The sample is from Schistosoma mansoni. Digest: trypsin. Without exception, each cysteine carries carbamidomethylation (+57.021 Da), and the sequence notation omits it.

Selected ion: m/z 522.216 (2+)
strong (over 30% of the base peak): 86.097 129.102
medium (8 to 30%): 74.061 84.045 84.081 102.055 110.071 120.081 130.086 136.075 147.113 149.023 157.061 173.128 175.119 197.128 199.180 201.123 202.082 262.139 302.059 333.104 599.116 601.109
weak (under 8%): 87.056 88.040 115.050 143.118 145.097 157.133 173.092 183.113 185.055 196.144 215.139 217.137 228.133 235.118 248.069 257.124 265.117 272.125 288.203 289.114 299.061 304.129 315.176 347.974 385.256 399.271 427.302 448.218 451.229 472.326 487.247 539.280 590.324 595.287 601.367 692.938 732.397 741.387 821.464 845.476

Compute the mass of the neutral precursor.
(m/z − 1.00728) × 2 = 1042.417 Da.

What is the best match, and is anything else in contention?
SNSCFWDK, probability 99%

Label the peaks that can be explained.
147.113 [y1], 262.139 [y2], 448.218 [y3], 595.287 [y4], 202.082 [b2], 289.114 [b3], 129.102 [y1-H2O], 130.086 [y1-NH3], 185.055 [b2-NH3], 84.081 [immonium K-NH3], 87.056 [immonium N], 88.040 [immonium D], 120.081 [immonium F]

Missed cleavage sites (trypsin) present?
Missed cleavages: none.